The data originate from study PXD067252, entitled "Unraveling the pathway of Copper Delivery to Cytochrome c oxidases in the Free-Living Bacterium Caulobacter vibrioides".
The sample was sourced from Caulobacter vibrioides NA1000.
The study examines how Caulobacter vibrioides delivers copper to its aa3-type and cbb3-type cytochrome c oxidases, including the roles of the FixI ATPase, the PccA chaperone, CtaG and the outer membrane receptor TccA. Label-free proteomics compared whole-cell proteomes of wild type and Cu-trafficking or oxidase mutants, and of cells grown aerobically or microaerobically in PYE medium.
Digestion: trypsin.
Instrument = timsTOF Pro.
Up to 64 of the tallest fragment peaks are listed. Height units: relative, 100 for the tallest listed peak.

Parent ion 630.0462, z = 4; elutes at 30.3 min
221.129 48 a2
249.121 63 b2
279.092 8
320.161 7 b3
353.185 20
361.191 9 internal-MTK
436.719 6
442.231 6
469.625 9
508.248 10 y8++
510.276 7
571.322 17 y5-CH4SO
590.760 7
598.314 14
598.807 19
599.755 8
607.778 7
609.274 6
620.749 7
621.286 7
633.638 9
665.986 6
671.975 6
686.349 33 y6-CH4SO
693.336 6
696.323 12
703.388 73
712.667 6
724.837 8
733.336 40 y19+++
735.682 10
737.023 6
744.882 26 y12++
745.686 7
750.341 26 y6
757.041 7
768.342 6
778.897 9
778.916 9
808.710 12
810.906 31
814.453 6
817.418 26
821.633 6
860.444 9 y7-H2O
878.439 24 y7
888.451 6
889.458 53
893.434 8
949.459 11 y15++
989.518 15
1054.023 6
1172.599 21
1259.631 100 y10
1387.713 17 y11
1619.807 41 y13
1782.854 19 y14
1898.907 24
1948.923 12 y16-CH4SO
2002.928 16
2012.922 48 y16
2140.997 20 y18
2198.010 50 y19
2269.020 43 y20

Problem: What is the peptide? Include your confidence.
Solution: TFAGGADDYMTKPFHKDEM(ox)IAR
Probability correct: 99%

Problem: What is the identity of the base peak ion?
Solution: For m/z 1259.631, the assignment is y10: the last 10 residues (PFHKDEMIAR), charge 1+.

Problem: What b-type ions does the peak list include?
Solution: b2 and b3.

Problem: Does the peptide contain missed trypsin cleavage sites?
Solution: Count: 1. Location: after K16.

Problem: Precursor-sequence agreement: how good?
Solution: Theoretical m/z = 630.0439, thus error = +3.7 ppm.